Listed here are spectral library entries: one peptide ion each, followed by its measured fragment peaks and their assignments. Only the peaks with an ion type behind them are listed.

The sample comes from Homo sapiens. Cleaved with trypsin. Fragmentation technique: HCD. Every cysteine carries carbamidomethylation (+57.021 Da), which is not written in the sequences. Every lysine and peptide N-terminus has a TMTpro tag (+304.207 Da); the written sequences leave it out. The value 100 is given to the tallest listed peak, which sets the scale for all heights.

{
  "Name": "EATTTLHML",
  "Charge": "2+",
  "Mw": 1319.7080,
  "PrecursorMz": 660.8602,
  "peakList": {"110.07": [100, "Imm-H"],"223.15": [2, "internal-LH-CO"],"241.11": [3, "internal-HM-CO"],"251.15": [3, "internal-LH"],"263.14": [3, "y2"],"269.11": [11, "internal-HM"],"305.21": [2, "tag ion"],"352.20": [1, "internal-TLH"],"382.19": [2, "y3-H2O"],"400.20": [9, "y3"],"434.26": [6, "b1"],"505.29": [6, "b2"],"529.79": [5, "b7²⁺"],"588.33": [2, "b3-H2O"],"606.34": [8, "b3"],"679.39": [1, "a4"],"689.38": [8, "b4-H2O"],"707.39": [11, "b4"],"780.44": [3, "a5"],"790.43": [25, "b5-H2O"],"808.44": [35, "b5"],"893.53": [7, "a6"],"903.51": [16, "b6-H2O"],"921.52": [24, "b6"]}
}
Confidence in the match: very high, 99%